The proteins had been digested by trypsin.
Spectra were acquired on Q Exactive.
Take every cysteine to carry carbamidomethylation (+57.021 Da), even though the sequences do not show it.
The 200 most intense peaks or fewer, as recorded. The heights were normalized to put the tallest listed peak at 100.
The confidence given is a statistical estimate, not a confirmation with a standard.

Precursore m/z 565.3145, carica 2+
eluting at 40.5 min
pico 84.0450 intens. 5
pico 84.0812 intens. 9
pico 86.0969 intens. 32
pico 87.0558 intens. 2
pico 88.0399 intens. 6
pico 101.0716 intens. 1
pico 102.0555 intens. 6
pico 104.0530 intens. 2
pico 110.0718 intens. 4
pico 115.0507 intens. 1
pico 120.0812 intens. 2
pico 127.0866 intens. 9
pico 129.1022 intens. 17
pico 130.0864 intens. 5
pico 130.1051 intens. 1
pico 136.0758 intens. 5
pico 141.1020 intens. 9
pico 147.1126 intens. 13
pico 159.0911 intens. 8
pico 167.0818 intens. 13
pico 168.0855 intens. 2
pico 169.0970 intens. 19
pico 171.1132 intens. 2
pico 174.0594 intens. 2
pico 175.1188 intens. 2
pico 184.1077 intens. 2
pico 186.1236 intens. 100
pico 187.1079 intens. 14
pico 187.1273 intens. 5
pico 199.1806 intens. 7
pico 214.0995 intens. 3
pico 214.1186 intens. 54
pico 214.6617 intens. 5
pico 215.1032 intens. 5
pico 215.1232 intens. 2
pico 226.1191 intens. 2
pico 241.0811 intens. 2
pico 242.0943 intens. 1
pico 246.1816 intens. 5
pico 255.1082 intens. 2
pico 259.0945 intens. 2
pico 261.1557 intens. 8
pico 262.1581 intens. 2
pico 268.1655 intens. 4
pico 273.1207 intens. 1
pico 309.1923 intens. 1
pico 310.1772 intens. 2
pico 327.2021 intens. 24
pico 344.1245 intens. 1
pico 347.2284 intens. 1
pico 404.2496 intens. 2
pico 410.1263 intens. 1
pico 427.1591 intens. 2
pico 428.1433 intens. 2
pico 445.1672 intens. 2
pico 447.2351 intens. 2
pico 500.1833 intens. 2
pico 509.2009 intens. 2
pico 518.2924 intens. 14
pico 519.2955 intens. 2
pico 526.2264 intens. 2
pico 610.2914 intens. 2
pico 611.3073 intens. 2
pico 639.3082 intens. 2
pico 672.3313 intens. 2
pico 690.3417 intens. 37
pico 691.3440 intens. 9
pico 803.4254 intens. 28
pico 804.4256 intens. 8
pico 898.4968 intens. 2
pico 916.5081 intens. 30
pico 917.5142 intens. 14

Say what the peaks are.
147.1126,y1
246.1816,y2
347.2284,y3
404.2496,y4
518.2924,y5
690.3417,y7
803.4254,y8
916.5081,y9
214.1186,b2
327.2021,b3
129.1022,y1-H2O
130.0864,y1-NH3
672.3313,y7-H2O
898.4968,y9-H2O
309.1923,b3-H2O
310.1772,b3-NH3
87.0558,a1
186.1236,a2
171.1132,internal IG
255.1082,internal NGT-H2O
273.1207,internal NGT
84.0812,immonium K-NH3
86.0969,immonium L/I
88.0399,immonium D
130.1051,y1-H2O isotope
187.1273,a2 isotope
215.1232,b2 isotope
519.2955,y5 isotope
691.3440,y7 isotope
804.4256,y8 isotope
917.5142,y9 isotope

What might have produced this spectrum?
{"NVLIGDNGTVK": "99%"}

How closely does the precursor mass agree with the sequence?
Theoretical m/z 565.3142; mass error +0.5 ppm.

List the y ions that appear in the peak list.
y1, y2, y3, y4, y5, y7, y8 and y9.